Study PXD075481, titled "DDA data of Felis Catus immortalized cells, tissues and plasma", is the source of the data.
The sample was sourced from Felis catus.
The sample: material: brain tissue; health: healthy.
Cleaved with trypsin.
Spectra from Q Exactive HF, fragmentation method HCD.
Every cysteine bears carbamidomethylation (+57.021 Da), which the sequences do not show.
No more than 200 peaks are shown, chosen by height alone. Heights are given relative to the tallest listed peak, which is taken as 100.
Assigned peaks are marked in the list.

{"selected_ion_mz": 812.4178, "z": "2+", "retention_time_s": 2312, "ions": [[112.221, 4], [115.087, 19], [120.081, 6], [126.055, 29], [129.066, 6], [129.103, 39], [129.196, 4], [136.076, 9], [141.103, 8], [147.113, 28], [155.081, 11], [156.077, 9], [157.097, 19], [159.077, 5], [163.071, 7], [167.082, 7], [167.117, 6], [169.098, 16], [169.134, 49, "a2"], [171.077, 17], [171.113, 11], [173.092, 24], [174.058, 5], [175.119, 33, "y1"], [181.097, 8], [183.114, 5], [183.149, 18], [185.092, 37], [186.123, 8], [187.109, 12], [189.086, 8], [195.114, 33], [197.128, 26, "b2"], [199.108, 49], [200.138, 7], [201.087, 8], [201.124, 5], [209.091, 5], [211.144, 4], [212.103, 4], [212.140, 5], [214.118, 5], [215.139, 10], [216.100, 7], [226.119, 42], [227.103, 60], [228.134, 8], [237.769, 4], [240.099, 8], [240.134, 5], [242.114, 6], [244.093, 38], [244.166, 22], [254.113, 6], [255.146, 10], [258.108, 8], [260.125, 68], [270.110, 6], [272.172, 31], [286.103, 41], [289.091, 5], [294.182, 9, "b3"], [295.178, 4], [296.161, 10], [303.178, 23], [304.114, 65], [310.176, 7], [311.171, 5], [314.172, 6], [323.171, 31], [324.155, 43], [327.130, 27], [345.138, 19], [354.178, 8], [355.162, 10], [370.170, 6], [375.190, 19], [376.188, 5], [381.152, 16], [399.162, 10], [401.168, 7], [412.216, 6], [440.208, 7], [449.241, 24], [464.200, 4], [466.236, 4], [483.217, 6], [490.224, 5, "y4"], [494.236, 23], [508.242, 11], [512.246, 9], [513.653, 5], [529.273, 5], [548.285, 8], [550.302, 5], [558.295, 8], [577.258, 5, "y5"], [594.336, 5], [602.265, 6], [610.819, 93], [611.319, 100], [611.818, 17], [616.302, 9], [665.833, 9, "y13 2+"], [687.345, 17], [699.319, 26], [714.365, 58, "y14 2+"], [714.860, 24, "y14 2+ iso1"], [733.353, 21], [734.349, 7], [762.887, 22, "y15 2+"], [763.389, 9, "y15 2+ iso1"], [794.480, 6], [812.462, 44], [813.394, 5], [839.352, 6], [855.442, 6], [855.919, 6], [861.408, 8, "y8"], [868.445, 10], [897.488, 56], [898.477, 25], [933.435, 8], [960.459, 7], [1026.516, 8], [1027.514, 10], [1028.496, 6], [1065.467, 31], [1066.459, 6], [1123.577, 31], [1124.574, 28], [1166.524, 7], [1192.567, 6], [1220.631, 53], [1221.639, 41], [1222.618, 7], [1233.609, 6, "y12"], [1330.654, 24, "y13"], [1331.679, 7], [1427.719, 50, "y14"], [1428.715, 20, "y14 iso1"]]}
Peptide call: VPPPSSVVAVNSDEAR
Confidence in the match: 90%
PTMs: none; Elemental formula: C69H114N20O25; Theoretical neutral mass: 1622.8264 Da; Matched intensity: 15%; Bonds covered: 8 of 15; Species: Felis catus; Measured neutral mass: 1622.821 Da